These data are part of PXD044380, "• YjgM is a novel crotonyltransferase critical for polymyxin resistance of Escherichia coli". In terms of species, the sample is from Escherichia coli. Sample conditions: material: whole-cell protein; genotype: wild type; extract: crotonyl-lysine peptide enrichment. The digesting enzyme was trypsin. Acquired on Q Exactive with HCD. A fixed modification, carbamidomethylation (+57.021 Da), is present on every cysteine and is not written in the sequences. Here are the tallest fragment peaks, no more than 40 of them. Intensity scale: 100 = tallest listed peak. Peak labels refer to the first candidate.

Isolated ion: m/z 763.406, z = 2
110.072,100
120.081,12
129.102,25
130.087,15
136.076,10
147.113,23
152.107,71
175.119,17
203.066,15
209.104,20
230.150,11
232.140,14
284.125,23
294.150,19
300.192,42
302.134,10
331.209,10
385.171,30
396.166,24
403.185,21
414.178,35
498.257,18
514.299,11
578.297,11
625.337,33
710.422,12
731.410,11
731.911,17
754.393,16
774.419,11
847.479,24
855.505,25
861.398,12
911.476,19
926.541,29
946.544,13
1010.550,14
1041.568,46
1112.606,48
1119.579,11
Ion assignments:
147.113 → y1+ +K
294.150 → y2+ +M(+15.99)
578.297 → y5+ +GNI
774.419 → y6+ +K(+68.03)
911.476 → y7+ +H
1010.550 → y8+ +V
203.066 → b2+ +DS
302.134 → b3+ +V
403.185 → b4+ +T
1119.579 → b10+
129.102 → y1-H2O+
130.087 → y1-NH3+
230.150 → y2-CH4SO+
514.299 → y5-CH4SO+
710.422 → y6-CH4SO+
847.479 → y7-CH4SO+
946.544 → y8-CH4SO+
284.125 → b3-H2O+
385.171 → b4-H2O+
498.257 → b5-H2O+
731.410 → parent-CH4SO++
754.393 → parent-H2O++
110.072 → immonium H
731.911 → parent-CH4SO++ iso1
Assignment: DSVTLVHK(+68.03)GNIM(+15.99)K
Assignment confidence: high
PTMs: crotonylation on K8 and oxidation on M12; Formula: C66H112N18O21S; Monoisotopic mass: 1524.7970 Da; Bonds covered: 10 of 12; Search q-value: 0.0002; Protein: Isocitrate dehydrogenase [NADP] (icd, P08200); Location: 223-235; Species: Escherichia coli; Precursor neutral mass: 1524.797 Da; Order not shown by the fragments: D1-S2, G9-N10